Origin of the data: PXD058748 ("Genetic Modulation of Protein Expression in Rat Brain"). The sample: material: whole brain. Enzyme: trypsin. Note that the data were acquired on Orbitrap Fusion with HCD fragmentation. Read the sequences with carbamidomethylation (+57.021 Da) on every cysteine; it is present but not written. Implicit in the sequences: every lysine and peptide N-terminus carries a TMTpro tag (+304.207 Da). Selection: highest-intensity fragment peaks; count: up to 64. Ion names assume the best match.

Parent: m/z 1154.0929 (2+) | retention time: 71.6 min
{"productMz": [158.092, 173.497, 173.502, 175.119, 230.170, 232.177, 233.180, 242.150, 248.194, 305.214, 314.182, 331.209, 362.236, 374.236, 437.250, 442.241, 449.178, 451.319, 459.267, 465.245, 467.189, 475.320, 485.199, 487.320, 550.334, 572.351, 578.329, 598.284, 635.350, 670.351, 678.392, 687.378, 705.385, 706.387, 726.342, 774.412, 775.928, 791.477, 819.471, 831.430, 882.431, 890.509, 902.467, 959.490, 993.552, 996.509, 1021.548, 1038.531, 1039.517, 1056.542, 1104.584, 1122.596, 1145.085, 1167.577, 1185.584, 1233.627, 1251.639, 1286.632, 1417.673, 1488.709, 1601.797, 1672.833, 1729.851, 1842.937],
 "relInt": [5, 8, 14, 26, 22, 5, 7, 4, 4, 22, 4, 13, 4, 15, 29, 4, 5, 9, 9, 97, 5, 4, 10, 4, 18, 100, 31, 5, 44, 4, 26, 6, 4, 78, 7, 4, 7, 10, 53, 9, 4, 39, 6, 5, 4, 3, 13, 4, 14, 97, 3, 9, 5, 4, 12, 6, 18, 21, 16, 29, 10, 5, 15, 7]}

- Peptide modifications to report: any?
  None.

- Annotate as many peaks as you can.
  158.092 [y1-NH3]; 175.119 [y1]; 242.150 [internal-LQ]; 305.214 [cleaved tag]; 314.182 [y3-NH3]; 331.209 [y3]; 437.250 [a1]; 442.241 [y4-NH3]; 459.267 [y4]; 465.245 [b1]; 485.199 [internal-PGAGSD]; 550.334 [a2]; 572.351 [y5]; 578.329 [b2]; 635.350 [b3]; 670.351 [y6-NH3]; 678.392 [a4]; 687.378 [y6]; 706.387 [b4]; 774.412 [y7]; 791.477 [a5]; 819.471 [b5]; 831.430 [y8]; 890.509 [b6]; 902.467 [y9]; 959.490 [y10]; 993.552 [a7]; 1021.548 [b7]; 1038.531 [y11-H2O]; 1039.517 [y11-NH3]; 1056.542 [y11]; 1104.584 [b8-H2O]; 1122.596 [b8]; 1145.085 [prec-H2O++]; 1167.577 [y12-H2O]; 1185.584 [y12]; 1233.627 [b9-H2O]; 1251.639 [b9]; 1286.632 [y13]; 1417.673 [y14]; 1488.709 [y15]; 1601.797 [y16]; 1672.833 [y17]; 1729.851 [y18]; 1842.937 [y19]

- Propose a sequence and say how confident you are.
  CIGAIAMTEPGAGSDLQGVR - 99%

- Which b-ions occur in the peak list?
  b1, b2, b3, b4, b5, b6, b7, b8 and b9.